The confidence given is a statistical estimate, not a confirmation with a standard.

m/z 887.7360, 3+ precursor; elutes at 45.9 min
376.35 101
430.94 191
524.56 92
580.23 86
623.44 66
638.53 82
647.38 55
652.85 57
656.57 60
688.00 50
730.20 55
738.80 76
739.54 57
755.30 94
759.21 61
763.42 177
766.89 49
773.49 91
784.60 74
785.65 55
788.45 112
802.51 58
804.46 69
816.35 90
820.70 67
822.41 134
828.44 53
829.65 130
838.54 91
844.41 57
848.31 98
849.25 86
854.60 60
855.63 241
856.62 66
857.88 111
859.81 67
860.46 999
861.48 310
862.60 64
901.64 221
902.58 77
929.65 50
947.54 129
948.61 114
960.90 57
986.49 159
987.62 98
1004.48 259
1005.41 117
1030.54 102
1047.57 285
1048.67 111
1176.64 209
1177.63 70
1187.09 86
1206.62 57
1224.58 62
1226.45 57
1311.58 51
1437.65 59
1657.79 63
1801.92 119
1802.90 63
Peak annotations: 763.42 [y6] | 860.46 [y7 +P] | 430.94 [y7^2] | 947.54 [y8 +S] | 1004.48 [y9 +G] | 1224.58 [y11 +GY] | 1311.58 [y12 +S] | 656.57 [y12^2] | 929.65 [y18^2] | 376.35 [b1 +(+304.21)-A] | 804.46 [b5] | 1047.57 [b8 +SGV] | 524.56 [b8^2] | 1176.64 [b9 +E] | 1437.65 [b12 +SSS] | 1657.79 [b14 +GY] | 829.65 [b14^2] | 1801.92 [b16 +GS] | 901.64 [b16^2] | 1206.62 [y11-H2O] | 647.38 [y12-H2O^2] | 1030.54 [b8-NH3] | 820.70 [b14-H2O^2] | 986.49 [y19^2 or y9-H2O] | 861.48 [y7 iso1] | 1005.41 [y9 iso1] | 1048.67 [b8 iso1] | 1802.90 [b16 iso1]
Proposed peptide: (+304.21)-AAENNSGVESSSGYGSPGPTW(+31.99)DR (prob. 80%)
Measured neutral mass: 2660.186 Da

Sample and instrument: The sample was sourced from Rattus rattus. Sample conditions: material: INS-1E insulinoma cells; strain: INS-1E. The digestion used trypsin. The instrument in this experiment was LTQ Orbitrap Velos; ions were fragmented by CID. Fragment m/z values are accurate only to about 0.5.